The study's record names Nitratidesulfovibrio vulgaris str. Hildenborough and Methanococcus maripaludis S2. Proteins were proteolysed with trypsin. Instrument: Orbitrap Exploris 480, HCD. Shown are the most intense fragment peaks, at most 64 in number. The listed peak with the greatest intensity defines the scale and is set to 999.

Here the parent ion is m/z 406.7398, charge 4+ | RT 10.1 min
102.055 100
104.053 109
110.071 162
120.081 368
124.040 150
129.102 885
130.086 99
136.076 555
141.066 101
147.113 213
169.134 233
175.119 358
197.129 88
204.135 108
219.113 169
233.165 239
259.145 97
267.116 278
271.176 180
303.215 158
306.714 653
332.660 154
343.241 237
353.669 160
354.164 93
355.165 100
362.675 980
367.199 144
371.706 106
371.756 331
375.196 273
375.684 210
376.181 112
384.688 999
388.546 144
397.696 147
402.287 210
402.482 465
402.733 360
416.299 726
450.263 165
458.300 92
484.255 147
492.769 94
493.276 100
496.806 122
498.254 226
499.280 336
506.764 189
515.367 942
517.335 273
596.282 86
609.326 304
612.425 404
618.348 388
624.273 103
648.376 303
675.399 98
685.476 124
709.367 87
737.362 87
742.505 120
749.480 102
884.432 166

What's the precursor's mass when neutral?
Neutral mass: 1622.930 Da; formula: (m/z − 1.00728) × 4.

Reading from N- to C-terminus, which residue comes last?
R = arginine.

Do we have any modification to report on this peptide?
No, none to report.

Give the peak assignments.
102.055 = Imm-E, 110.071 = Imm-H, 120.081 = Imm-F, 175.119 = y1, 259.145 = b2-17, 303.215 = y2, 306.714 = y5^2, 402.482 = parent-17^4, 402.733 = parent-17^4+i, 416.299 = y3, 450.263 = y11^3, 496.806 = y8^2, 498.254 = b8-17^2, 506.764 = b8^2, 515.367 = y4, 612.425 = y5, 618.348 = y10^2, 749.480 = y6

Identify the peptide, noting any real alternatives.
KFLNEKDHPVLKR (99%)

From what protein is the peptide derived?
Acetyl-CoA decarbonylase/synthase complex subunit beta (cdhB, Q6LYK8, Methanococcus maripaludis), residues 386 to 398.